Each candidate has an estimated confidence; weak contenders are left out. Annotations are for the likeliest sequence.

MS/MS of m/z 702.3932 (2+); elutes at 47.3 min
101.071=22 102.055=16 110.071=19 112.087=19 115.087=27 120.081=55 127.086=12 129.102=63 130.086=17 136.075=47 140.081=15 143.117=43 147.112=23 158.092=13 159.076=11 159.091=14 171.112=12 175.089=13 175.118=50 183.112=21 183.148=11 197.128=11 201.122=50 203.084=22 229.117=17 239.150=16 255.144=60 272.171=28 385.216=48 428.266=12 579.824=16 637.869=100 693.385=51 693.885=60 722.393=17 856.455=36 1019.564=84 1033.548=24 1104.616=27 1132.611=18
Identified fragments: 102.055 a1+, 112.087 imm R-NH3, 120.081 imm F, 158.092 y1-NH3+, 175.118 y1+, 197.128 VP internal, 201.122 a2+, 229.117 b2+, 255.144 y2-NH3+, 272.171 y2+, 385.216 b3+, 579.824 y10-NH3++, 637.869 y11++, 693.385 parent-H2O++, 693.885 parent-H2O++ M+1, 722.393 y6+, 1019.564 y9+, 1033.548 b9+, 1104.616 a10+, 1132.611 b10+
Likeliest peptide: EVRPTVFFGVPR
ID confidence: 0.99
Modified residues: none; Chemical formula: C66H102N18O16; Calculated monoisotopic mass: 1402.7721 Da; Protein match: Long-chain acyl-CoA synthetase 4 (U5TS58); Observed mass: 1402.772 Da; Order taken from the database: P4-V6, F7-G9

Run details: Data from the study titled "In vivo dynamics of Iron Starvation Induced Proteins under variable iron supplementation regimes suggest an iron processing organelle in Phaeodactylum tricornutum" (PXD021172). Taxonomy: Phaeodactylum tricornutum. The sample: material: cells. Digestion enzyme: trypsin. MS used: Q Exactive Plus.